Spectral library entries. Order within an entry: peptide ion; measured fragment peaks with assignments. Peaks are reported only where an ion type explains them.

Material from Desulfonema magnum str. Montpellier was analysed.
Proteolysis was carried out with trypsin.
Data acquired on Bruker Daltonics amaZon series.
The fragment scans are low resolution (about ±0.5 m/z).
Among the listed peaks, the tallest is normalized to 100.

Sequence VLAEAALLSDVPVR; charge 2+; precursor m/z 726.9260
353.4 (2) y3-H2O
371.3 (100) y3
470.4 (23) y4
555.4 (3) b6
585.3 (29) y5
668.4 (12) b7
672.4 (25) y6
717.6 (26) parent-H2O++
781.5 (22) b8
785.5 (4) y7
851.6 (4) b9-NH3
868.6 (9) b9
898.7 (3) y8
969.8 (4) y9
1082.7 (66) b11
Est. probability: 0.99

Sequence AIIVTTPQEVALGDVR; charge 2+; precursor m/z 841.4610
397.2 (18) b4
446.2 (34) y4
480.4 (15) b5-H2O
498.3 (18) b5
559.3 (21) y5
581.3 (28) b6-H2O
599.4 (30) b6
630.4 (69) y6
749.3 (35) y14++
832.5 (46) parent-H2O++
858.2 (14) y8
1083.7 (100) y10
1123.7 (19) b11
1184.9 (37) y11
1185.8 (17) y11 isotope
1236.6 (17) b12
1285.8 (24) y12
1384.7 (37) y13
1408.8 (19) b14
Est. probability: 0.99

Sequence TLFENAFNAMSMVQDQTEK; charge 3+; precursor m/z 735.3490
377.2 (34) y3
491.2 (39) b4
613.6 (34) b11++
620.3 (69) y5
670.3 (33) b12-H2O++
691.2 (45) y12++
748.4 (61) y6
793.2 (95) b14++
847.4 (63) y7
914.5 (37) b16++
995.9 (100) y17++
1008.6 (59) b9
1029.4 (70) b18++
1139.5 (32) b10
Est. probability: 0.99

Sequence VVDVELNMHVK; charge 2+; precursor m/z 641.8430
199.1 (22) b2
314.2 (24) b3
383.2 (25) y3
514.3 (47) y4
543.2 (100) y9++
592.3 (40) y10++
628.3 (74) y5
741.4 (73) y6
769.7 (20) b7
870.5 (78) y7
1084.7 (55) y9
1136.7 (63) b10
Est. probability: 0.99

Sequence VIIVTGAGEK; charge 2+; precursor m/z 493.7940
184.9 (37) a2
213.0 (38) b2
326.2 (15) b3
333.0 (19) y3
425.3 (23) b4
461.3 (34) y5
562.3 (34) y6
661.4 (31) y7
774.5 (100) y8
Est. probability: 0.99